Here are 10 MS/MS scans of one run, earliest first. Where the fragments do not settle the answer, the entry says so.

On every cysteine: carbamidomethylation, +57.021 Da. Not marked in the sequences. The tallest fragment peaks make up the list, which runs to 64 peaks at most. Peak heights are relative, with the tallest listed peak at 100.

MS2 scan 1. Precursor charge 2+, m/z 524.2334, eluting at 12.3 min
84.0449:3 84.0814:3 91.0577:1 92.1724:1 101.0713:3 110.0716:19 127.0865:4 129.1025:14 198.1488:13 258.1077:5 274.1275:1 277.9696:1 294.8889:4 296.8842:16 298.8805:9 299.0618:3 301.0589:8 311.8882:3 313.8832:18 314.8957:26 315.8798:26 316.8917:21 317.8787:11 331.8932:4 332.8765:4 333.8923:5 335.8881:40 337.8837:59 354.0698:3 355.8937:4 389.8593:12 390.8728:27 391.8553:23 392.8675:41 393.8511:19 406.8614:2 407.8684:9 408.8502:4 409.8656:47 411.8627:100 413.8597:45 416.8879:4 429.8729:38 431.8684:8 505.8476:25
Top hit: none found

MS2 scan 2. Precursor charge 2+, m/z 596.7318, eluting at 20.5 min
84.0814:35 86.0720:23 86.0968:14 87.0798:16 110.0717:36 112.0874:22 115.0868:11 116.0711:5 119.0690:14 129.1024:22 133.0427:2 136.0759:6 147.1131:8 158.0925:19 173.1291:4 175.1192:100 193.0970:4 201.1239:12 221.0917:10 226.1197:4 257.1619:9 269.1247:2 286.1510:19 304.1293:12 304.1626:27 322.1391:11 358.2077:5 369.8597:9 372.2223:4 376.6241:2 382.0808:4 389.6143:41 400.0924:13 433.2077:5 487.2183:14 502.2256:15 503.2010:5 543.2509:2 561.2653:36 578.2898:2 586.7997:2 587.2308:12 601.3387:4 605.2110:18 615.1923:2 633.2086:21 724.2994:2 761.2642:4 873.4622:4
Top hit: unassigned

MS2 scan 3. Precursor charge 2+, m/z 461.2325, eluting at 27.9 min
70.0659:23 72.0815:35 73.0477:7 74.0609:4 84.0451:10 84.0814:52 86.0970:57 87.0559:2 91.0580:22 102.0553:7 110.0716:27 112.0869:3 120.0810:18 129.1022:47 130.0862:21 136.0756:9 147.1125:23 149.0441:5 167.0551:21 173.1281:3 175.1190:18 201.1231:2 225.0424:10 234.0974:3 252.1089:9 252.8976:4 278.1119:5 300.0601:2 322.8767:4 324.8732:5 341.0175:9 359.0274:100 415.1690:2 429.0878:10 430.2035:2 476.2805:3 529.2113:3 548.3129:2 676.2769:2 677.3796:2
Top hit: GGHYNFVK - 75%
Identified fragments:
147.1125  y1
252.1089  b3
415.1690  b4
529.2113  b5
676.2769  b6
129.1022  y1-18
130.0862  y1-17
234.0974  b3-18
87.0559  a2
72.0815  immonium V
84.0814  immonium K-17
110.0716  immonium H
120.0810  immonium F
136.0756  immonium Y

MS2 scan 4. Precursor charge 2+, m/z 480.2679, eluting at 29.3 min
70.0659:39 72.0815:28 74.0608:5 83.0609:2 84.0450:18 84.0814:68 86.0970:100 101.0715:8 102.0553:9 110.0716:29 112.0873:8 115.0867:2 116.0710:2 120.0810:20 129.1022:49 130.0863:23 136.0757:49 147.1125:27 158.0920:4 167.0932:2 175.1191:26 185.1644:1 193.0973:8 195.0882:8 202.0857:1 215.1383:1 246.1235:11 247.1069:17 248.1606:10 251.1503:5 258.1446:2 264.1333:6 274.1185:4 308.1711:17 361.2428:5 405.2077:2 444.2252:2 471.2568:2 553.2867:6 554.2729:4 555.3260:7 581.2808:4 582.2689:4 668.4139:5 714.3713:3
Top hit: QYLGHLTK - 85%
Identified fragments:
147.1125  y1
248.1606  y2
361.2428  y3
555.3260  y5
668.4139  y6
405.2077  b3
129.1022  y1-18
130.0863  y1-17
274.1185  b2-18
444.2252  b4-18
581.2808  b5-18
582.2689  b5-17
101.0715  a1
264.1333  a2
471.2568  precursor-18^2
167.0932  GH-28 internal
195.0882  GH internal
215.1383  LT internal
251.1503  HL internal
308.1711  LGH internal
74.0608  immonium T
84.0450  immonium Q-17
84.0814  immonium K-17
86.0970  immonium L/I
110.0716  immonium H
136.0757  immonium Y

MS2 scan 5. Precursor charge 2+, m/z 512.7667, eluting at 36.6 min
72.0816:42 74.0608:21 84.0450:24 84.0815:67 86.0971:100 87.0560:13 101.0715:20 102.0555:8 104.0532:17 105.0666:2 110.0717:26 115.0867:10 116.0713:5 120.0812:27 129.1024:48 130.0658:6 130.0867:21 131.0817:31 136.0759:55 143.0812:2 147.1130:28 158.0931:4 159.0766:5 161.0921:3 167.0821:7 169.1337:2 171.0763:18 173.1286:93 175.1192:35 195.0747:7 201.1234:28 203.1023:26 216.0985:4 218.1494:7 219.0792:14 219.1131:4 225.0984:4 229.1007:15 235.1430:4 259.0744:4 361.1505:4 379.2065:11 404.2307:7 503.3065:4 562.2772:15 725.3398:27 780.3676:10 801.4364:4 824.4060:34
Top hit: SIVYCQVR - 65%
Identified fragments:
175.1192  y1
562.2772  y4
725.3398  y5
824.4060  y6
201.1234  b2
158.0931  y1-17
173.1286  a2
72.0816  immonium V
84.0450  immonium Q-17
86.0971  immonium L/I
101.0715  immonium Q
136.0759  immonium Y

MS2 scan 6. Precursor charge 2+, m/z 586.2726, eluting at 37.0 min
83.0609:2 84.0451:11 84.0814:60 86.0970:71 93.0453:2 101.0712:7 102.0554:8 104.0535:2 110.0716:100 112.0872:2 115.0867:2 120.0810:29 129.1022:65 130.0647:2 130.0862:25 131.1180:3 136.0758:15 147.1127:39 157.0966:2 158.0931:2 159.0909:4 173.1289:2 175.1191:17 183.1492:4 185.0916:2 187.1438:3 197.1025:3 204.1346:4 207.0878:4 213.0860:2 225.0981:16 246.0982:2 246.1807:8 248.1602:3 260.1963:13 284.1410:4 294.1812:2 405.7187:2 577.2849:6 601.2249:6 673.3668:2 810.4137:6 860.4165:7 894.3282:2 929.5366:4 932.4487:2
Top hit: HSSPWSDDLK - 75%
Identified fragments:
147.1127  y1
260.1963  y2
577.2849  y5
860.4165  y7
225.0981  b2
129.1022  y1-18
130.0862  y1-17
207.0878  b2-18
894.3282  b8-18
197.1025  a2
157.0966  SP-28 internal
185.0916  SP internal
284.1410  PW internal
601.2249  PWSDD internal
84.0814  immonium K-17
86.0970  immonium L/I
110.0716  immonium H
159.0909  immonium W

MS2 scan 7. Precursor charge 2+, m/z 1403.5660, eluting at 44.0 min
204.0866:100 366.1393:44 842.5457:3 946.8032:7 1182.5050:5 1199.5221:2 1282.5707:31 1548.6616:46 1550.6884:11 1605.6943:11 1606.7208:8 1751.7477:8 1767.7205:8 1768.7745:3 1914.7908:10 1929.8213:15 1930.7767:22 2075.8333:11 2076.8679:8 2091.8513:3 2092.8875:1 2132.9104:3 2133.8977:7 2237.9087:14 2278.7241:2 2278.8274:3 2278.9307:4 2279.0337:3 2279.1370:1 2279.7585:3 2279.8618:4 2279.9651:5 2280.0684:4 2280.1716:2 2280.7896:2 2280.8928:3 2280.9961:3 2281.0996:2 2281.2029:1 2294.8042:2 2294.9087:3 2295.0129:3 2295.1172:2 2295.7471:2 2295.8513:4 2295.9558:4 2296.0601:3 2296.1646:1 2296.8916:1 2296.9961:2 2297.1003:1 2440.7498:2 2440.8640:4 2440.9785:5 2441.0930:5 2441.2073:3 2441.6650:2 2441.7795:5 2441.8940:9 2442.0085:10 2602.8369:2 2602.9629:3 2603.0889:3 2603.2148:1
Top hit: no confident match

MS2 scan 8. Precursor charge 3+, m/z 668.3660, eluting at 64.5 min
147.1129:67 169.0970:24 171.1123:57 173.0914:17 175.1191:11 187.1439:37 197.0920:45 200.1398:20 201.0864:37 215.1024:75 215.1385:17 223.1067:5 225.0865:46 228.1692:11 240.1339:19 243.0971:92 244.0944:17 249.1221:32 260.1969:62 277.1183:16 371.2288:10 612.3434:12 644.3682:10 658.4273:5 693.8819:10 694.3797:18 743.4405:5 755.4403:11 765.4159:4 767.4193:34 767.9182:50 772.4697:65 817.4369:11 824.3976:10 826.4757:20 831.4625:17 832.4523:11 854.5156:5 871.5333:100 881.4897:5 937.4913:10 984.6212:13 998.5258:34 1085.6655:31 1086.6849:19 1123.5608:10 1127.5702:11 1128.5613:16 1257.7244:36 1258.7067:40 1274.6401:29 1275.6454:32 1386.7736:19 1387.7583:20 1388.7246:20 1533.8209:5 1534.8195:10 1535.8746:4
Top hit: unassigned

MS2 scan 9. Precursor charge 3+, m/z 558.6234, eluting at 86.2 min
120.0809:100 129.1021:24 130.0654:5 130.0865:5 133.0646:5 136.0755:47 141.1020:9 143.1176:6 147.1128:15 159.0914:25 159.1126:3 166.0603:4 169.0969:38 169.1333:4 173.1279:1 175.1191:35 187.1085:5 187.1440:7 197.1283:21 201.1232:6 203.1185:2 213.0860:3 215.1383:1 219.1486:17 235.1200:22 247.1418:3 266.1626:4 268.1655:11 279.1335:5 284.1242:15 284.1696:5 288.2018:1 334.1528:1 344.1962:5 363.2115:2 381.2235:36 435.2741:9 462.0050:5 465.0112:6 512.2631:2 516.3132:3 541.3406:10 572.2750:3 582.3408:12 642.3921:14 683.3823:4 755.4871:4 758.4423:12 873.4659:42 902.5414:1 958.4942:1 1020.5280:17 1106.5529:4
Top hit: not identified

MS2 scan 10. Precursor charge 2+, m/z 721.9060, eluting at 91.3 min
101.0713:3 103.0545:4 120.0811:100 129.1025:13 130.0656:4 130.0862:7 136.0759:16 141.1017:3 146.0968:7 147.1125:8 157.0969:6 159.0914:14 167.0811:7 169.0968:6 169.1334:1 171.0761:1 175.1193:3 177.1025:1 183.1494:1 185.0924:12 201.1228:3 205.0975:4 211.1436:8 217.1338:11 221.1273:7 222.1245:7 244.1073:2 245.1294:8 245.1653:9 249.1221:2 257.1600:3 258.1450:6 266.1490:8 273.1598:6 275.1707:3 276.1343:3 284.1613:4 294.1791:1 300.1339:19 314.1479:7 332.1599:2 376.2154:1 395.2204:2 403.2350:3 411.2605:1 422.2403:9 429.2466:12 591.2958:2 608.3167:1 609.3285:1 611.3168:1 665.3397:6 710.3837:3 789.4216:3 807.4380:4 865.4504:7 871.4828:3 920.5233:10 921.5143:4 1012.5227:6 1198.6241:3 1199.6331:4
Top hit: unidentified
A peptide near this m/z would explain some peaks: FPSVFSLGWFQK (2+, m/z 721.88): y1 147.1125, b2 245.1294, y2 275.1707, b3 332.1599, y3 422.2403, y4 608.3167, y5 665.3397, y8 1012.5227, y10 1198.6241

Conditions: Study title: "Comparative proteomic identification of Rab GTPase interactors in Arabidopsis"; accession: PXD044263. Sample species: Arabidopsis thaliana. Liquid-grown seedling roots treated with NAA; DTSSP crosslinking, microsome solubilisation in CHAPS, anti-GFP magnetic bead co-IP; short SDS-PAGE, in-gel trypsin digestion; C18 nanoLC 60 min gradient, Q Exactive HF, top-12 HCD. Sample details: strain: Col-0; material: roots; treatment: naphthyl acetic acid; dose: 5 µM; time: 3 days after treatment (17 days growth); medium: 0.3x Murashige and Skoog, 1% sucrose, liquid; extract: anti-GFP co-immunoprecipitation of crosslinked microsomes. The enzyme used for digestion was trypsin.